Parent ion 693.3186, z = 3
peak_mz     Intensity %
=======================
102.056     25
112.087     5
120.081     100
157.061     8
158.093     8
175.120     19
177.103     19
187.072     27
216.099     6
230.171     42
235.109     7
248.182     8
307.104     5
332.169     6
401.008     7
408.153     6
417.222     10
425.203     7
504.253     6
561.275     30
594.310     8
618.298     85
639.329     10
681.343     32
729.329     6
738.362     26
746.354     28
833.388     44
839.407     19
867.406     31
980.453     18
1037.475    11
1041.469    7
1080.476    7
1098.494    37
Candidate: (+229.16)-YGSGSGESSGFSQGGSGQGR (99%)
Monoisotopic mass: 2076.9300 Da
Precursor error: +1.9 ppm
Intensity explained: 90%
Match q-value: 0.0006
Protein match: Hornerin (Hrnr, Q8VHD8)
Fragment matches:
E immonium: 102.056
R-17 immonium: 112.087
F immonium: 120.081
y1-17: 158.093
y1: 175.120
int GE: 187.072
int SQ: 216.099
whole tag: 230.171
int FS: 235.109
y4: 417.222
y5: 504.253
y6: 561.275
b4: 594.310
y7: 618.298
b5: 681.343
y8-17: 729.329
b6: 738.362
y8: 746.354
y9: 833.388
a7: 839.407
b7: 867.406
y10: 980.453
y11: 1037.475
b9: 1041.469
b10-18: 1080.476
b10: 1098.494

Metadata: The sample derives from Mus musculus. The sample: material: pancreatic islets; extract: acyl-RAC palmitoylated protein enrichment. The protease used was trypsin. Measured on Q Exactive HF.